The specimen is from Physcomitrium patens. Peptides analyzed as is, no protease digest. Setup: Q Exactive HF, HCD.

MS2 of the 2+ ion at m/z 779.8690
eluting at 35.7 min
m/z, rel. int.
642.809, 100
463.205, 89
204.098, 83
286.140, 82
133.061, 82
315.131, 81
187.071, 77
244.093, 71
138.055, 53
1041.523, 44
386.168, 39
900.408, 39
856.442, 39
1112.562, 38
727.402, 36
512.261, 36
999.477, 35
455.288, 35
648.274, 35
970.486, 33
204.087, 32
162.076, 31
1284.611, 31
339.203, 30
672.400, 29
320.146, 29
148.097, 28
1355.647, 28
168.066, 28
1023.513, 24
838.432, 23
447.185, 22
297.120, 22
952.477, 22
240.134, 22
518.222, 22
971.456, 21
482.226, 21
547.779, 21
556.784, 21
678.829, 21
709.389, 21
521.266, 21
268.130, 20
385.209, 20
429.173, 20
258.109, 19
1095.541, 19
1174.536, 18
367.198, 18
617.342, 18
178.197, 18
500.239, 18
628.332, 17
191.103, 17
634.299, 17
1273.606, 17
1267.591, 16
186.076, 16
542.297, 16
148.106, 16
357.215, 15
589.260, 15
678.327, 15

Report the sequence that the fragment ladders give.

The precursor at m/z 779.8690 with charge 2+ has a neutral mass of 1557.723 Da.

y ions read from the C-terminal end; the starting point is water plus a proton (19.018):
y1 133.061: +114.043 = N
y2 204.098: +71.037 = A
y 447.185: +243.087 = a gap (could be D + Q, or E + N, or G + W, in either order)
y 518.222: +71.037 = A
y 589.260: +71.038 = A
y 1174.536: +585.276 = a gap, not read here
y 1273.606: +99.070 = V
From the final y ion to the whole peptide (MH+): 285.12 = a gap (could be E + R, in either order)

From a start of one proton (1.007), the b ions read from the N-terminal end:
b 187.071: +186.064 = a gap (could be W, or A + D, or E + G, in either order)
b 286.140: +99.069 = V
b 385.209: +99.069 = V
b 500.239: +115.030 = D
b 628.332: +128.093 = K
b 727.402: +99.070 = V
b 856.442: +129.040 = E
b 970.486: +114.044 = N
b 1041.523: +71.037 = A
b 1112.562: +71.039 = A
b 1284.611: +172.049 = a gap (could be D + G, in either order)
b 1355.647: +71.036 = A
From the last b ion to the whole peptide (MH+, less water): 185.07 = a gap (could be A + N, or G + Q, in either order)

Partial sequence: [186.064]VVDKVENAA[172.049]AAN.

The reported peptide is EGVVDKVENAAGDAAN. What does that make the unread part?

186.064 Da is EG, whose residues add up to 186.064.
172.049 Da is GD, whose residues add up to 172.048.
Peptide mass: 1557.727 Da (calculated).

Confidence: 0.99
Assigned peaks: 642.809 [b(13)^2], 204.098 [y(2)], 286.140 [b(3)], 133.061 [y(1)], 315.131 [internal-ENA], 187.071 [b(2)], 244.093 [internal-EN], 1041.523 [b(10)], 386.168 [internal-ENAA], 856.442 [b(8)], 1112.562 [b(11)], 727.402 [b(7)], 512.261 [b(10)-H2O^2], 970.486 [b(9)], 1284.611 [b(13)], 1355.647 [b(14)], 1023.513 [b(10)-H2O], 838.432 [b(8)-H2O], 447.185 [y(5)], 297.120 [internal-ENA-H2O], 952.477 [b(9)-H2O], 518.222 [y(6)], 482.226 [b(5)-H2O], 547.779 [b(11)-H2O^2], 556.784 [b(11)^2], 678.829 [b(14)^2 iso1], 709.389 [b(7)-H2O], 521.266 [b(10)^2], 268.130 [b(3)-H2O], 385.209 [b(4)], 429.173 [y(5)-H2O], 258.109 [y(3)-NH3], 1095.541 [b(11)-NH3], 1174.536 [y(12)], 367.198 [b(4)-H2O], 500.239 [b(5)], 628.332 [b(6)], 634.299 [b(13)-NH3^2], 1273.606 [y(13)], 1267.591 [b(13)-NH3], 357.215 [a(4)], 589.260 [y(7)], 678.327 [b(14)^2]